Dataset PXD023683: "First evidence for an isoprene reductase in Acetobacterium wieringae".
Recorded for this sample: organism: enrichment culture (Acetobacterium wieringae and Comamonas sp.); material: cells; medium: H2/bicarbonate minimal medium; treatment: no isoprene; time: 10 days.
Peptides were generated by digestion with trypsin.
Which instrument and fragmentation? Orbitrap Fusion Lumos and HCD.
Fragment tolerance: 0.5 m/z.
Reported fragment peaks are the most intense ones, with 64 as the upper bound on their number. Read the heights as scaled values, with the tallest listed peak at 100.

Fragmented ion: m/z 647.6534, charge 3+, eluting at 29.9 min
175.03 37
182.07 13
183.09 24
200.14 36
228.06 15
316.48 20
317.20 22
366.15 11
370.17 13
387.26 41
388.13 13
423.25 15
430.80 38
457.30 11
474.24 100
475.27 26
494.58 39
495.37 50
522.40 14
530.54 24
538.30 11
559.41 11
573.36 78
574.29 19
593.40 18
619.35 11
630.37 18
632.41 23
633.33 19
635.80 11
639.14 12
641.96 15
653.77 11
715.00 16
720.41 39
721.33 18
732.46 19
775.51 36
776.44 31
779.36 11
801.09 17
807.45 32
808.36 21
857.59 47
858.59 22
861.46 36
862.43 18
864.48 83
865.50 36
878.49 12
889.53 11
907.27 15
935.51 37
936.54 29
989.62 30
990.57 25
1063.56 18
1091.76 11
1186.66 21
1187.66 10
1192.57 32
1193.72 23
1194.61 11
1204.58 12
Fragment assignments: 175.03: y(1)+ +R | 387.26: y(3)+ +PD | 474.24: y(4)+ +S | 573.36: y(5)+ +V | 720.41: y(6)+ +F | 807.45: y(7)+ +S | 864.48: y(8)+ +G | 935.51: y(9)+ +A | 1063.56: y(10)+ +Q | 1192.57: y(11)+ +E | 715.00: y(13)++ +HV | 801.09: y(15)++ +GD | 857.59: y(16)++ +L | 907.27: y(17)++ +V | 228.06: b(2)+ +QV | 878.49: b(8)+ | 370.17: y(3)-NH3+ | 632.41: b(6)-H2O+ | 732.46: b(7)-NH3+ | 861.46: b(8)-NH3+ | 530.54: b(10)-H2O++ | 200.14: a(2)+ | 641.96: p-H2O+++ | 388.13: y(3)+ M+1 | 475.27: y(4)+ M+1 | 574.29: y(5)+ M+1 | 721.33: y(6)+ M+1 | 808.36: y(7)+ M+1 | 862.43: b(8)-NH3+ M+1 | 865.50: y(8)+ M+1 | 1193.72: y(11)+ M+1
Hits: {"QVLGDHVEQAGSFVSPDR": 0.99}
Mods: none
Formula: C83H129N25O29
Precursor mass error: -0.2 ppm
Matched intensity: 60%
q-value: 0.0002
Measured neutral mass: 1939.938 Da